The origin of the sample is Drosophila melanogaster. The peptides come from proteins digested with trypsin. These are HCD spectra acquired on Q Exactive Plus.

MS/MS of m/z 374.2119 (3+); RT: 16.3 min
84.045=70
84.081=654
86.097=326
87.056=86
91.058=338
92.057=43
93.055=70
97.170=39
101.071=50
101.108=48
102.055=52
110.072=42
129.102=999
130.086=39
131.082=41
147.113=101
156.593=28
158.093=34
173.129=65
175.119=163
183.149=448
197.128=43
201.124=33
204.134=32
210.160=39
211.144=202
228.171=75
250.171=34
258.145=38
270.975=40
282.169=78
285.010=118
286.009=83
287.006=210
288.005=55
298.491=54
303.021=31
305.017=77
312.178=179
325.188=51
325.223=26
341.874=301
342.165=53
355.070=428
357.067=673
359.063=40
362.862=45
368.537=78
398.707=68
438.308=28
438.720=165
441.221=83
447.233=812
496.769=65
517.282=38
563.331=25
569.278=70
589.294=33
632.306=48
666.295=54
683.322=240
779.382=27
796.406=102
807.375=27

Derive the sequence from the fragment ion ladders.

Precursor m/z = 374.2119, charge = 3+, neutral mass = 1119.614 Da.

y series | from C-terminus | start H2O + H+ (19.018):
y1 175.119: +156.101 = R
y2 312.178: +137.059 = H
y3 441.221: +129.043 = E
y4 569.278: +128.057 = Q
y5 683.322: +114.044 = N
y6 796.406: +113.084 = L/I
Interval from the last y ion to the full peptide (MH+): 324.22 = a gap, not read here

b series (read from the N-terminus; start 1.007, a proton):
b2 228.171: +227.164 = a gap, perhaps K + V
b3 325.223: +97.052 = P
b4 438.308: +113.085 = L/I

Combined: (227.164 Da)PLNQEHR. These steps give only the mass of each gap. L is written for L/I.

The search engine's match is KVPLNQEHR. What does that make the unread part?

KV weighs 227.163, for the gap of 227.164.
Whole peptide: calculated 1119.615 Da, measured 1119.614.

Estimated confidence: 99%
Identified fragments:
| m/z | ion |
|---|---|
| 175.119 | y1 +R |
| 312.178 | y2 +H |
| 156.593 | y2^2+ |
| 441.221 | y3 +E |
| 569.278 | y4 +Q |
| 683.322 | y5 +N |
| 342.165 | y5^2+ |
| 796.406 | y6 +L |
| 398.707 | y6^2+ |
| 447.233 | y7^2+ +P |
| 298.491 | y7^3+ |
| 496.769 | y8^2+ +V |
| 228.171 | b2 +KV |
| 325.223 | b3 +P |
| 438.308 | b4 +L |
| 158.093 | y1-NH3 |
| 666.295 | y5-NH3 |
| 779.382 | y6-NH3 |
| 438.720 | y7-NH3^2+ |
| 210.160 | b2-H2O |
| 211.144 | b2-NH3 |
| 101.108 | a1 |
| 368.537 | p-NH3^3+ |
| 325.188 | internal PLN |
| 84.045 | E-H2O immonium |
| 84.081 | K-NH3 immonium |
| 86.097 | L/I immonium |
| 87.056 | N immonium |
| 101.071 | Q immonium |
| 102.055 | E immonium |
| 110.072 | H immonium |